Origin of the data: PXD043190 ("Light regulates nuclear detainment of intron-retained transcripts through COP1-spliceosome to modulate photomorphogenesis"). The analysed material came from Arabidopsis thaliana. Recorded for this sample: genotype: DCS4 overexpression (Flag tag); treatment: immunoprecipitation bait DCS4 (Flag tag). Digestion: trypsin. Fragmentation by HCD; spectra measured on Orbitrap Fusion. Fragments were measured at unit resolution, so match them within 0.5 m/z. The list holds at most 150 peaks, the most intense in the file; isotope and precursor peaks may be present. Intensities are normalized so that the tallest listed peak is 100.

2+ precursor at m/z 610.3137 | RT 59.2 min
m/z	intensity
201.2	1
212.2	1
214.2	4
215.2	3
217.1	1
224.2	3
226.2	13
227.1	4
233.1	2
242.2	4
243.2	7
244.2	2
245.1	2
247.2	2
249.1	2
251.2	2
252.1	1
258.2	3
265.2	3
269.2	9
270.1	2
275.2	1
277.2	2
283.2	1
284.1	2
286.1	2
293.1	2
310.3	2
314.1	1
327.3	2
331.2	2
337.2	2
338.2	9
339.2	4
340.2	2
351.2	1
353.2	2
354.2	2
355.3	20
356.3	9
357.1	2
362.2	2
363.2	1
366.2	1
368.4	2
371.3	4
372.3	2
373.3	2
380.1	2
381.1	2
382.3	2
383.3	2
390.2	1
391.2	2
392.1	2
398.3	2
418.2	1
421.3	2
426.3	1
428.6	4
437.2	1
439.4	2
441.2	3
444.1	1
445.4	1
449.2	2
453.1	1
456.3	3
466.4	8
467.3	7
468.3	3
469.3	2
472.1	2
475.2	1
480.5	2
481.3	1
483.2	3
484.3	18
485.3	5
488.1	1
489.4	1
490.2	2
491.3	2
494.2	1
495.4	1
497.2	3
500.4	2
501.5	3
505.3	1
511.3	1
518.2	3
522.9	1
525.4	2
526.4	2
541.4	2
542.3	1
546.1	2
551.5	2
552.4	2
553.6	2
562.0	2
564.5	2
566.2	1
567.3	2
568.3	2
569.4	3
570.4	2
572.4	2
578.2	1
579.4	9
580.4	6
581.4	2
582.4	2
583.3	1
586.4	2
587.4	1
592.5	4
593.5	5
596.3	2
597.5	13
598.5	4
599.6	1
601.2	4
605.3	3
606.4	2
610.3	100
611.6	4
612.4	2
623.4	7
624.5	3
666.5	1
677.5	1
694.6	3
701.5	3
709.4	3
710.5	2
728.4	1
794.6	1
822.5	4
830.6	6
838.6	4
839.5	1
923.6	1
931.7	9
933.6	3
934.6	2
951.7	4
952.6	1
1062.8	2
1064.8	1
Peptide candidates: {"QLLEIPQEYS": "99%"}
Chemical formula: C55H86N12O19; Backbone bonds with an ion: 7 of 9; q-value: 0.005; Stretches of unproven order: Q1-L2, Y9-S10
Labelled peaks:
* 214.2 = a2
* 224.2 = b2-H2O
* 242.2 = b2
* 251.2 = y2-H2O
* 269.2 = y2
* 327.3 = a3
* 337.2 = b3-H2O
* 338.2 = b3-NH3
* 355.3 = b3
* 398.3 = y3
* 456.3 = a4
* 466.4 = b4-H2O
* 484.3 = b4
* 485.3 = b4 isotope
* 526.4 = y4
* 579.4 = b5-H2O
* 597.5 = b5
* 598.5 = b5 isotope
* 605.3 = y5-H2O
* 623.4 = y5
* 624.5 = y5 isotope
* 666.5 = a6
* 677.5 = b6-NH3
* 822.5 = b7
* 933.6 = b8-H2O